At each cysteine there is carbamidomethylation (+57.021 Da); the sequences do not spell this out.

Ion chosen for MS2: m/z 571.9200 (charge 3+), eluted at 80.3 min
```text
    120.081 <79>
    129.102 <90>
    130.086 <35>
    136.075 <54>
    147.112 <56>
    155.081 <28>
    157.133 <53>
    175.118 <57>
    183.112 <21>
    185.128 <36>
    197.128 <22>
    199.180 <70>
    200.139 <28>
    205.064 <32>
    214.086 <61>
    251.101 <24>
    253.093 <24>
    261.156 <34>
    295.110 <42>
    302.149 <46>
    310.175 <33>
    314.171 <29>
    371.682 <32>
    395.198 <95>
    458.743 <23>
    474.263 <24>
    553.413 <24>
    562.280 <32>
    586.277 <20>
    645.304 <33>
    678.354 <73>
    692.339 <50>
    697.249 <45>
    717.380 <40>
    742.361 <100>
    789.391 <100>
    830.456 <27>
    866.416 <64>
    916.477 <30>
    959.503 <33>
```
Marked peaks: 147.112 is y1, 261.156 is y2, 692.339 is y6, 789.391 is y7, 395.198 is y7++, 295.110 is b2, 697.249 is b6, 129.102 is y1-H2O, 130.086 is y1-NH3, 302.149 is b3-CH4SO, 120.081 is immonium F
Rank 1: FM(+15.99)ADTDLDPGCTLNK 90%
Elemental formula: C71H112N18O27S2
Calculated monoisotopic mass: 1712.7386 Da
Explained intensity: 37%
Protein match: Threonine--tRNA ligase 1, cytoplasmic (Tars1, Q9D0R2)
Location: 645-659
Residues whose order the peaks leave open: F1-M2, A3-D6, L7-D8, G10-L13
Another precursor seems to contribute: LAELEEALQK [z=2] - 185.128 is b2, 314.171 is b3, 717.380 is y6, 830.456 is y7, 959.503 is y8

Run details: The analysed material came from Mus musculus. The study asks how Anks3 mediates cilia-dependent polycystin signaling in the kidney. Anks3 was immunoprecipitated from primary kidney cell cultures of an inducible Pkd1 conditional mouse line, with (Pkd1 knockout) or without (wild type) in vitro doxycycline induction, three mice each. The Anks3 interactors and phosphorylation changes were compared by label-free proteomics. The digestion used trypsin. Instrument for these spectra: Q Exactive Plus.